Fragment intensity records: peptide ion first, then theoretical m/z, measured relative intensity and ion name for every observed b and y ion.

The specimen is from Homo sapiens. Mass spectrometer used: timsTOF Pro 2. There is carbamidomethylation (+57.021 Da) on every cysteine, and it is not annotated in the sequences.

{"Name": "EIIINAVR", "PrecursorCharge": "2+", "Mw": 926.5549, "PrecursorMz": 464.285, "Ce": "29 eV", "peaks": [[243.134, 259, "b_2"], [345.224, 270, "y_3"], [356.218, 532, "b_3"], [459.267, 992, "y_4"], [572.352, 747, "y_5"], [685.436, 999, "y_6"], [798.520, 226, "y_7"]]}

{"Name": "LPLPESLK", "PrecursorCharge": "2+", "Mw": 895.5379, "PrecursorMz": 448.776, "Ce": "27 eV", "peaks": [[476.271, 181, "y_4"], [573.324, 999, "y_5"], [637.356, 170, "b_6"], [686.408, 301, "y_6"], [783.461, 249, "y_7"]]}

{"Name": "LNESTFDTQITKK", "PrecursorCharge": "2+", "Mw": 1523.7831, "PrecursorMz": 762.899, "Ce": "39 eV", "peaks": [[357.177, 965, "b_3"], [376.255, 838, "y_3"], [489.340, 703, "y_4"], [545.257, 500, "b_5"], [617.398, 999, "y_5"], [718.446, 762, "y_6"], [807.352, 787, "b_7"], [833.473, 779, "y_7"], [980.541, 694, "y_8"], [1036.458, 212, "b_9"], [1081.589, 838, "y_9"], [1149.542, 610, "b_10"], [1168.621, 635, "y_10"], [1297.663, 195, "y_11"]]}

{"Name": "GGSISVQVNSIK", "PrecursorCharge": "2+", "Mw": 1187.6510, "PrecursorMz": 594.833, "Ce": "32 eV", "peaks": [[315.166, 123, "b_4"], [402.198, 658, "b_5"], [501.267, 435, "b_6"], [560.340, 723, "y_5"], [688.399, 793, "y_6"], [728.394, 752, "b_8"], [787.467, 823, "y_7"], [874.499, 999, "y_8"]]}

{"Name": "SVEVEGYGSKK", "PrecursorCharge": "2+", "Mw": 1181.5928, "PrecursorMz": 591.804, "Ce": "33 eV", "peaks": [[582.325, 187, "y_5"], [639.346, 788, "y_6"], [768.389, 351, "y_7"], [867.457, 999, "y_8"], [996.500, 788, "y_9"]]}

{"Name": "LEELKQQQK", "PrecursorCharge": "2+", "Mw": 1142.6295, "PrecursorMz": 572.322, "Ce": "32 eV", "peaks": [[485.261, 374, "b_4"], [531.289, 660, "y_4"], [659.383, 381, "y_5"], [741.414, 304, "b_6"], [772.468, 999, "y_6"], [901.510, 212, "y_7"], [1030.553, 350, "y_8"]]}

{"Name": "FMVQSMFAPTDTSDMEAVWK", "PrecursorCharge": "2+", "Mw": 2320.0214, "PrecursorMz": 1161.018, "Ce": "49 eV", "peaks": [[279.116, 692, "b_2"], [333.192, 493, "y_2"], [378.185, 263, "b_3"], [432.261, 696, "y_3"], [503.298, 501, "y_4"], [506.243, 813, "b_4"], [593.275, 291, "b_5"], [632.340, 449, "y_5"], [724.316, 704, "b_6"], [871.384, 999, "b_7"], [878.408, 441, "y_7"], [942.421, 595, "b_8"], [965.440, 226, "y_8"], [1039.474, 469, "b_9"], [1066.487, 449, "y_9"], [1140.522, 574, "b_10"], [1181.514, 477, "y_10"], [1255.549, 461, "b_11"], [1379.615, 934, "y_12"], [1450.652, 307, "y_13"], [1597.720, 194, "y_14"]]}

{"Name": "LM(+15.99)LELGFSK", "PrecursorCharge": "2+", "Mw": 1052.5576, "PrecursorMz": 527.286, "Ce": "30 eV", "peaks": [[261.127, 654, "b_2"], [374.211, 824, "b_3"], [381.213, 579, "y_3"], [438.235, 603, "y_4"], [503.253, 537, "b_4"], [551.319, 591, "y_5"], [680.361, 999, "y_6"], [793.445, 595, "y_7"], [940.481, 425, "y_8"]]}

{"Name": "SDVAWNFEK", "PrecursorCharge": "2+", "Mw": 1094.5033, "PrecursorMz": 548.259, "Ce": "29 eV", "peaks": [[302.135, 883, "b_3"], [373.172, 724, "b_4"], [423.224, 927, "y_3"], [537.267, 941, "y_4"], [559.251, 970, "b_5"], [673.294, 427, "b_6"], [723.346, 999, "y_5"], [794.383, 840, "y_6"], [820.362, 833, "b_7"], [893.452, 724, "y_7"], [1008.479, 782, "y_8"]]}